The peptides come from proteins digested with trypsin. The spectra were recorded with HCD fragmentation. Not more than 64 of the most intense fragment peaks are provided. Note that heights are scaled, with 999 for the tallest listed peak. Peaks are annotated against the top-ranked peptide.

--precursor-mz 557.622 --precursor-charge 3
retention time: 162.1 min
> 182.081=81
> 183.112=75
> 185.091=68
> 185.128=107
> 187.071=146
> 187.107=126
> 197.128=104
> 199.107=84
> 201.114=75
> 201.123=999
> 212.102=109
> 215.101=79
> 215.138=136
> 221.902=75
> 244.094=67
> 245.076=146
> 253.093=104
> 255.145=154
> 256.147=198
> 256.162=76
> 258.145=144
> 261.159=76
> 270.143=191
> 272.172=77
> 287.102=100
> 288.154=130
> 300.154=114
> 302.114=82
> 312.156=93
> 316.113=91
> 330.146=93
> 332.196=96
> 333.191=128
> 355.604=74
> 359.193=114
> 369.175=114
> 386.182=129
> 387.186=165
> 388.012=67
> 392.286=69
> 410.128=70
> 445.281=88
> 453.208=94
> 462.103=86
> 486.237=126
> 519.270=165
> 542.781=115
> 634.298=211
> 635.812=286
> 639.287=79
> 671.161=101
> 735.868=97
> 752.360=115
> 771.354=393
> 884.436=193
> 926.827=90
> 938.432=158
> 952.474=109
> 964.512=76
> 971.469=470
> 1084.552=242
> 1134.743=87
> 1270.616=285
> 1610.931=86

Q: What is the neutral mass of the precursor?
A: With 1.00728 as the proton mass, (m/z − 1.00728) × 3 = 1669.844 Da.

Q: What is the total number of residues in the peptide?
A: Number of residues: 14.

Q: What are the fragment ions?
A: 333.191: y2 +WK; 519.270: y3 +W; 634.298: y4 +D; 771.354: y5 +H; 386.182: y5++; 884.436: y6 +I; 971.469: y7 +S; 486.237: y7++; 1084.552: y8 +I; 542.781: y8++; 1270.616: y10 +GE; 635.812: y10++; 735.868: y12++ +SL; 201.123: b2 +SL; 288.154: b3 +S; 183.112: b2-H2O; 270.143: b3-H2O; 187.071: internal GE; 253.093: internal HD; 258.145: internal SLG; 300.154: internal LGE; 302.114: internal DW; 387.186: internal SLGE; 453.208: internal SIHD

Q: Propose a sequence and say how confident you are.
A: SLSLGEISIHDWWK
Confidence in the match: very strong, 99%